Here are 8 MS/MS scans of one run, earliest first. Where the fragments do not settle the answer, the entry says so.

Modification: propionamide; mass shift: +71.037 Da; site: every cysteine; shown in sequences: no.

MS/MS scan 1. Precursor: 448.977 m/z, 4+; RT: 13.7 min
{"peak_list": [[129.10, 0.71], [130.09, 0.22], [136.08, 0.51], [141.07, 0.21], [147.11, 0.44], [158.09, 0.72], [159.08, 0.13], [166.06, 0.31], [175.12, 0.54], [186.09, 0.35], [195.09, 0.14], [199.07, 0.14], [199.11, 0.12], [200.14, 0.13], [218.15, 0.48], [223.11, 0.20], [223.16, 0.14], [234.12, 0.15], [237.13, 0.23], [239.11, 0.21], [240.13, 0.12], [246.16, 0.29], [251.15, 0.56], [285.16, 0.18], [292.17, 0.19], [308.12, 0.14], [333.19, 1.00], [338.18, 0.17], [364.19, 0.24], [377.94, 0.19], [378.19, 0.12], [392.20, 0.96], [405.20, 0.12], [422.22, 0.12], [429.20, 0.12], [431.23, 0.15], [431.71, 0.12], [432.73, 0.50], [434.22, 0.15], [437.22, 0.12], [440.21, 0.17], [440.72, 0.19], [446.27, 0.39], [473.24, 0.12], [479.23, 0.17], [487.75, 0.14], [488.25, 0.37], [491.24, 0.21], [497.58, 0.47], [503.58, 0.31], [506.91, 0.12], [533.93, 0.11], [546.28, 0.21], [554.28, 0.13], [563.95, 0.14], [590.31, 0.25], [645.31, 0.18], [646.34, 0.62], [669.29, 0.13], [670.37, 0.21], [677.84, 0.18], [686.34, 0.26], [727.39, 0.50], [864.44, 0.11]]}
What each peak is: 175.12 -> y1 +R, 246.16 -> y2 +A, 333.19 -> y3 +S, 446.27 -> y4 +L, 292.17 -> y5^2 +H, 670.37 -> y6 +S, 727.39 -> y7 +G, 364.19 -> y7^2, 864.44 -> y8 +H, 432.73 -> y8^2, 546.28 -> y10^2 +VQ, 503.58 -> y13^3 +H[+15.9949]TY, 377.94 -> y13^4, 186.09 -> b2 +NA, 285.16 -> b3 +V, 487.75 -> y9-H2O^2, 488.25 -> y9-NH3^2, 158.09 -> a2, 338.18 -> internal SHL, 422.22 -> internal VQHG, 136.08 -> imm(Y), 378.19 -> y13^4+i
Suggested sequence: NAVH[+15.9949]TYVQHGSHLSAR
Certainty: 0.35
Close rivals: NAVHTYVQH[+15.9949]GSHLSAR [0.05]
These differ only in where the modification sits.

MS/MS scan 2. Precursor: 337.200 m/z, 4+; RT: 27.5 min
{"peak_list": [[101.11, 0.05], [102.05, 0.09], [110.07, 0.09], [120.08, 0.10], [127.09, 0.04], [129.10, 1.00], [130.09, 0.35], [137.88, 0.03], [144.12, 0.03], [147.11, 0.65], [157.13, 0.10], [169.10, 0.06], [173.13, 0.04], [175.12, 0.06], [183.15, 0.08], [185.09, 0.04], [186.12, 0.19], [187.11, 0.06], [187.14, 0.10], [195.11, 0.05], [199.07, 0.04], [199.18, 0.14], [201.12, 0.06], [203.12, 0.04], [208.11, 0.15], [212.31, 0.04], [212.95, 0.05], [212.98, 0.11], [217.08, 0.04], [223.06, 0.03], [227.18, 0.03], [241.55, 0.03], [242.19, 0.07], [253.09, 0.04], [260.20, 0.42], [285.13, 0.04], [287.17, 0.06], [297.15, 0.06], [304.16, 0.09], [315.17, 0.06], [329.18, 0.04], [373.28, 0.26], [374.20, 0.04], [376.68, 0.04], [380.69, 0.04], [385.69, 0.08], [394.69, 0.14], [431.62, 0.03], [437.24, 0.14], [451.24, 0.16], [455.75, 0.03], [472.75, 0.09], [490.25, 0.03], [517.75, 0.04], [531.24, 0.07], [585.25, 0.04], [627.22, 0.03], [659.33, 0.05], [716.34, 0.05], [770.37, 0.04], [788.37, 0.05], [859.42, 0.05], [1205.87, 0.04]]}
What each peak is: 147.11 -> y1 +K, 260.20 -> y2 +L, 373.28 -> y3 +L, 187.14 -> y3^2, 186.12 -> b2 +GK, 315.17 -> b3 +E, 531.24 -> b5 +SE, 659.33 -> b6 +K, 788.37 -> b7 +E, 394.69 -> b7^2, 451.24 -> b8^2 +L, 129.10 -> y1-H2O, 130.09 -> y1-NH3, 242.19 -> y2-H2O, 169.10 -> b2-NH3, 297.15 -> b3-H2O, 770.37 -> b7-H2O, 385.69 -> b7-H2O^2, 287.17 -> a3, 199.07 -> internal ES-H2O, 199.18 -> internal LL-CO, 217.08 -> internal ES, 227.18 -> internal LL, 101.11 -> imm(K), 102.05 -> imm(E)
Suggested sequence: GKESEKELALLK via the M+1 peak
Certainty: 0.99
Mods: none
Monoisotopic mass: 1343.7660 Da
Protein: Cation-dependent mannose-6-phosphate receptor (M6PR, P11456)
Species: Bos taurus
Order not shown by the fragments: G1-K2, S4-E5

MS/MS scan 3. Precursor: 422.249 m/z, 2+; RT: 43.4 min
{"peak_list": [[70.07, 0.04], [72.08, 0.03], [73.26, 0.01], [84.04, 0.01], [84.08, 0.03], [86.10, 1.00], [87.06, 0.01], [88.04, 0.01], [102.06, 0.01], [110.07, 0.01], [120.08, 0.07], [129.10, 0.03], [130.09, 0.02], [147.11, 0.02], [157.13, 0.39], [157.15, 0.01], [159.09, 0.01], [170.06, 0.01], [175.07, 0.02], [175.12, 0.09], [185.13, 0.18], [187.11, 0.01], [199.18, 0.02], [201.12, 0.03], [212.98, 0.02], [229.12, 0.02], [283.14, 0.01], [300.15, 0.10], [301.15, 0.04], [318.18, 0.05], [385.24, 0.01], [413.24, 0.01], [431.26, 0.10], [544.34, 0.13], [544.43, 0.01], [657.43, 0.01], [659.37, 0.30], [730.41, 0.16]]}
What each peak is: 175.12 -> y1 +R, 318.18 -> y2 +E[+14.0157], 431.26 -> y3 +I, 544.34 -> y4 +L, 659.37 -> y5 +D, 730.41 -> y6 +A, 185.13 -> b2 +LA, 300.15 -> b3 +D, 413.24 -> b4 +L, 301.15 -> y2-NH3, 157.13 -> a2, 385.24 -> a4, 201.12 -> internal DL-CO, 229.12 -> internal DL, 86.10 -> imm(L/I), 88.04 -> imm(D)
Suggested sequence: LADLIE[+14.0157]R
Certainty: 0.90
Mods: methylation on E6
Monoisotopic mass: 842.4862 Da
Order not shown by the fragments: none

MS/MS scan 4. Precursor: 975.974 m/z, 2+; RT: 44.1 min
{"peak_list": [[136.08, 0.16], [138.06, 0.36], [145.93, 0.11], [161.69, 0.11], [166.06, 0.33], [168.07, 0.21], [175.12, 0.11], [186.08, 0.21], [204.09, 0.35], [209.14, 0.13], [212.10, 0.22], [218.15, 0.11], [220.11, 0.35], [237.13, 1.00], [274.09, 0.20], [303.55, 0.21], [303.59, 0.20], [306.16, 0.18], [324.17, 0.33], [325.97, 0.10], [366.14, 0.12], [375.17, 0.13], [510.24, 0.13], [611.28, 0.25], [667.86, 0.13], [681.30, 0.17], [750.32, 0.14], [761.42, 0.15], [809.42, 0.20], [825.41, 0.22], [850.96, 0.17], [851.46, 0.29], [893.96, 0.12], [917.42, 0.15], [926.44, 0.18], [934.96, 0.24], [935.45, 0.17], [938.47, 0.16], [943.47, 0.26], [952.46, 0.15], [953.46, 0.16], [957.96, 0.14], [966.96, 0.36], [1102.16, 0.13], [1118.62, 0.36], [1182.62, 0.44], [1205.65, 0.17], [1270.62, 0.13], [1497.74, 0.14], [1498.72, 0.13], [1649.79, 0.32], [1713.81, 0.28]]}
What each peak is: 175.12 -> y1 +R, 510.24 -> y4 +SM[+15.9949]T, 611.28 -> y5 +T, 825.41 -> y7 +TI, 1182.62 -> y10 +PFL, 1497.74 -> y13 +NNS, 1713.81 -> y15 +SE, 237.13 -> b2 +VH, 324.17 -> b3 +S, 681.30 -> b6 +ENN, 1118.62 -> y10-CH4SO, 1205.65 -> y11-CH4SO, 917.42 -> y16-NH3^2, 306.16 -> b3-H2O, 750.32 -> b7-H2O, 209.14 -> a2, 943.47 -> prec-CH4SO^2, 966.96 -> prec-NH3^2
Suggested sequence: VHSENNSPFLTITSM[+15.9949]TR via the M+1 peak
Certainty: 0.99
Mods: oxidation on M15
Monoisotopic mass: 1948.9313 Da
Protein: Dolichyl-diphosphooligosaccharide--protein glycosyltransferase subunit 1 (RPN1, A0AAA9TFB6)
Species: Bos taurus
Order not shown by the fragments: V1-H2, P8-L10, T11-I12, S14-T16

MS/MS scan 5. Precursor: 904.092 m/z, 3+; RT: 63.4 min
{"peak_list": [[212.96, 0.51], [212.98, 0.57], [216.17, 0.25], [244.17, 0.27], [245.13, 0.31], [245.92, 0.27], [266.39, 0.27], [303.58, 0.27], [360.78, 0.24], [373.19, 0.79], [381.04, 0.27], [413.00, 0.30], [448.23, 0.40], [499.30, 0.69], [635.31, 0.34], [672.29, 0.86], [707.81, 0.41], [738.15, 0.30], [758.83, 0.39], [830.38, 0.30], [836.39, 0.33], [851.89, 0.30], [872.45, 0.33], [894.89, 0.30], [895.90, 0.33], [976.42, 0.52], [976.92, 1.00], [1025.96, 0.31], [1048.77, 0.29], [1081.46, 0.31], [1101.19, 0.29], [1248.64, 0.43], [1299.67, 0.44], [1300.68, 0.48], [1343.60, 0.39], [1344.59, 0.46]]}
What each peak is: 448.23 -> y3 +CVR, 1343.60 -> y11, 672.29 -> y11^2, 707.81 -> y12^2 +A, 894.89 -> y15^2 +SWT, 976.42 -> y16^2 +Y, 1025.96 -> y17^2 +V, 1081.46 -> y18-NH3^2, 373.19 -> internal PFQ, 976.92 -> y16^2+i, 1344.59 -> y11+i
Suggested sequence: IATPFQVYSWTAPQAEHAM[+15.9949]DCVR via the M+2 peak
Certainty: 0.85
Mods: oxidation on M19
Monoisotopic mass: 2707.2523 Da
Protein: Clustered mitochondria protein homolog (CLUH, A0A3Q1LJJ5)
Species: Bos taurus
Order not shown by the fragments: I1-Q6, S9-T11, P13-D20, C21-R23

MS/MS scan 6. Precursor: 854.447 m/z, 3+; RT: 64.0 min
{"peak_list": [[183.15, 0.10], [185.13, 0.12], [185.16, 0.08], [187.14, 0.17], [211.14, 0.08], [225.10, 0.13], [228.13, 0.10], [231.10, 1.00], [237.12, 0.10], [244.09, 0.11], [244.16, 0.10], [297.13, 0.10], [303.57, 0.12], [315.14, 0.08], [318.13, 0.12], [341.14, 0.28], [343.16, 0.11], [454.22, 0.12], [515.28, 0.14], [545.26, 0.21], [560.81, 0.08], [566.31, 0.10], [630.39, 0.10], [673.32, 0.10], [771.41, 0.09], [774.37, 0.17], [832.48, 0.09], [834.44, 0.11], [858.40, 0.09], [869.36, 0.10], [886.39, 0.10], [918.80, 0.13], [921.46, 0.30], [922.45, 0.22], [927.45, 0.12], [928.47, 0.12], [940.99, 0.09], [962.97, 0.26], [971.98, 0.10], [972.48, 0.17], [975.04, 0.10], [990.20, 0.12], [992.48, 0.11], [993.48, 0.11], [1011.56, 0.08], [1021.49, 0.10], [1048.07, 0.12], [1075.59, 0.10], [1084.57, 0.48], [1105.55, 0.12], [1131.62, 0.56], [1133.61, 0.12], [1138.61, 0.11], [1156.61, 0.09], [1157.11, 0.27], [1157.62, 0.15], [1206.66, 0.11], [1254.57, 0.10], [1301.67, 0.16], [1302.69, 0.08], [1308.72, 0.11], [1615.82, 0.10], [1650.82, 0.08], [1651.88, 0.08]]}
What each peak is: 545.26 -> y5, 673.32 -> y6 +Q, 774.37 -> y7 +T, 992.48 -> y9 +AF, 1105.55 -> y10 +L, 1301.67 -> y12 +PV, 1615.82 -> y15 +ANE, 927.45 -> b8-NH3, 993.48 -> y9+i
Suggested sequence: RCVSSLQVANEPVLAFTQGSPER via the M+2 peak
Certainty: 0.75

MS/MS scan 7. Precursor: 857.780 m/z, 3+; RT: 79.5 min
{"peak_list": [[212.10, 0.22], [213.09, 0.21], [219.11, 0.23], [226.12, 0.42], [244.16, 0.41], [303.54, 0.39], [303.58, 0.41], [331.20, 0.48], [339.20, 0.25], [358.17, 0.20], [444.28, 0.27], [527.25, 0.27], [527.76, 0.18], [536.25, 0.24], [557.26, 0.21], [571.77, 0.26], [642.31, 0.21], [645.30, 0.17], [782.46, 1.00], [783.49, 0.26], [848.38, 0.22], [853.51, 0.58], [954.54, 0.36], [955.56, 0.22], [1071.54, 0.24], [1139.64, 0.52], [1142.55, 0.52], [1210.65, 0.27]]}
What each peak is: 244.16 -> y2 +PK, 331.20 -> y3 +S, 444.28 -> y4 +I, 853.51 -> y8, 1139.64 -> y11 +GQT, 1142.55 -> b10, 219.11 -> internal FA, 226.12 -> internal PQ, 339.20 -> internal PQI
Suggested sequence: YPQSVFTTFAFAAGQTAPQIISPK via the M+1 peak
Certainty: 0.90
Mods: none
Monoisotopic mass: 2569.3217 Da
Protein: SET binding factor 2 (SBF2, A0A3Q1ML04)
Species: Bos taurus
Order not shown by the fragments: Y1-A10, F11-A13, G14-T16, A17-I20, P23-K24

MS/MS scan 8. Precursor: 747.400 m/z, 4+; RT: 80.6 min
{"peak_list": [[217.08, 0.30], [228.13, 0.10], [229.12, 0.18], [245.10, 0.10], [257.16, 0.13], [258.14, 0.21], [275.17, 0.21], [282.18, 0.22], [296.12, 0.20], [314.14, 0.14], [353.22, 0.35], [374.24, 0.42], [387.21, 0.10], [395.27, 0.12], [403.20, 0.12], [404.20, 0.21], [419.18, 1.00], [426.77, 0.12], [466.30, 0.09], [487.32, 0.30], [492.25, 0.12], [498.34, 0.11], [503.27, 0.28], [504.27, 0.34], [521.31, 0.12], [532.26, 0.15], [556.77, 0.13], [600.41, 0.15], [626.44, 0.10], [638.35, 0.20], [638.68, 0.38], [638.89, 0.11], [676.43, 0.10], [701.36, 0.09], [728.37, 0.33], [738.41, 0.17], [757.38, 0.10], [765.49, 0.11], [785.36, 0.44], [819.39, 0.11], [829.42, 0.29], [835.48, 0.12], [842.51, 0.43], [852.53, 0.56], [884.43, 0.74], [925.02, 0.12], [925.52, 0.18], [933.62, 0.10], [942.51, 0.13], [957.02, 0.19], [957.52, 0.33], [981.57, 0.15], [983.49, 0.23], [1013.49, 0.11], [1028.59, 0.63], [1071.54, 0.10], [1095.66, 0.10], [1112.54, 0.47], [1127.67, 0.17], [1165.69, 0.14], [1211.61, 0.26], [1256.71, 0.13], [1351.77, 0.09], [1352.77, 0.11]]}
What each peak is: 498.34 -> y4, 626.44 -> y5 +K, 852.53 -> y7 +PE, 426.77 -> y7^2, 981.57 -> y8 +E, 1165.69 -> y10 +AL, 1351.77 -> y11 +W, 957.02 -> y16^2, 638.35 -> y16^3, 353.22 -> b4, 701.36 -> b8, 829.42 -> b10 +AG, 942.51 -> b11 +L, 1071.54 -> b12 +E, 925.02 -> y16-CH4SO^2, 638.68 -> y16^3+i, 925.52 -> y16-CH4SO^2+i, 957.52 -> y16^2+i, 1352.77 -> y11+i
Suggested sequence: APALGGSFAGLEPM[+15.9949]GLFWALEPEKPLLR via the M+3 peak
Certainty: 0.85
Mods: oxidation on M14
Monoisotopic mass: 2982.5677 Da
Protein: Acyl-CoA thioesterase 4 (DNAL1, F1MS49)
Species: Bos taurus
Order not shown by the fragments: A1-L4, G5-F8, A9-G10, P13-F17, A19-L20, P22-E23, P25-R28

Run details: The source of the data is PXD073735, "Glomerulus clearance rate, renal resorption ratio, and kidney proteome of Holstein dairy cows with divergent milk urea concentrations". Species sampled: Bos taurus. Sample details: strain: German Holstein; material: kidney cortex and medulla; medium: total mixed ration, 15% crude protein. Proteins were cut into peptides with trypsin. Measurements were performed with Q Exactive HF as the instrument.